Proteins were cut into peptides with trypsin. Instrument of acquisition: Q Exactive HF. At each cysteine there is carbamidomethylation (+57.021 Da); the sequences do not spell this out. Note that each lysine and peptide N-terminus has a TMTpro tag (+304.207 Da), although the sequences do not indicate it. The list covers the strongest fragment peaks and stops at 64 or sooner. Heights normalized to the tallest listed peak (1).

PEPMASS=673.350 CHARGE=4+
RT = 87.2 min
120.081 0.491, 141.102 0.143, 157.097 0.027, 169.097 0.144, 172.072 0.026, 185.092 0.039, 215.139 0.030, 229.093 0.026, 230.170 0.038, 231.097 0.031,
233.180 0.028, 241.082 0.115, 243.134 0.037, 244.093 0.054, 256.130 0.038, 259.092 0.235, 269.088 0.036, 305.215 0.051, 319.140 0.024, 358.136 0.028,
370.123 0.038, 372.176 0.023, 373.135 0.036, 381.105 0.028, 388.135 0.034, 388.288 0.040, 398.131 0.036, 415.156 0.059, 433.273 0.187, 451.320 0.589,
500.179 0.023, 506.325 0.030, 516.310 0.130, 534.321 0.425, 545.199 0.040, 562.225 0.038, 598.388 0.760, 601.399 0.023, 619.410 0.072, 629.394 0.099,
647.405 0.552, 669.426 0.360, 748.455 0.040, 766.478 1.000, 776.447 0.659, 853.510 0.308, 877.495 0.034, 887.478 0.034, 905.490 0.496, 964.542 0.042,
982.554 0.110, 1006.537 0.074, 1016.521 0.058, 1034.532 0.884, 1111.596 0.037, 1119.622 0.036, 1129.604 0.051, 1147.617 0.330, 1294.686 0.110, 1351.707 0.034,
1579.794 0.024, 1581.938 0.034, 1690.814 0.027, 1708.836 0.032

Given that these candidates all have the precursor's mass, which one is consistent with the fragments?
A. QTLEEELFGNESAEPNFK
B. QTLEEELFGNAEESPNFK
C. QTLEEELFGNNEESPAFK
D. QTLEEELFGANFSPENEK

Answer: C, QTLEEELFGNNEESPAFK.

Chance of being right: 0.99
Fragment matches: 766.478 -> y4, 1034.532 -> b6, 598.388 -> y2, 776.447 -> b4, 451.320 -> y1, 647.405 -> b3, 905.490 -> b5, 120.081 -> Imm-F, 534.321 -> b2, 669.426 -> y3, 1147.617 -> b7, 853.510 -> y5, 259.092 -> internal EE, 433.273 -> b1, 169.097 -> internal PA, 141.102 -> internal PA-CO, 516.310 -> b2-H2O, 241.082 -> internal EE-H2O, 1294.686 -> b8, 982.554 -> y6, 629.394 -> b3-H2O, 1006.537 -> a6, 619.410 -> a3, 415.156 -> internal GNNE, 1016.521 -> b6-H2O, 244.093 -> internal NE, 1129.604 -> b7-H2O, 305.215 -> tag ion, 964.542 -> y6-H2O, 748.455 -> a4, 185.092 -> internal SP, 256.130 -> internal SPA, 370.123 -> internal EEE-H2O, 243.134 -> internal LE, 1111.596 -> y7, 373.135 -> internal NEE, 1119.622 -> a7, 1351.707 -> b9, 877.495 -> a5, 388.135 -> internal EEE, 887.478 -> b5-H2O, 1708.836 -> b12, 231.097 -> internal EE-CO, 215.139 -> internal TL, 506.325 -> a2, 358.136 -> internal NNE, 1690.814 -> b12-H2O, 157.097 -> internal SP-CO, 229.093 -> internal NN, 172.072 -> internal GN, 1579.794 -> b11, 319.140 -> internal FGN, 372.176 -> internal LEE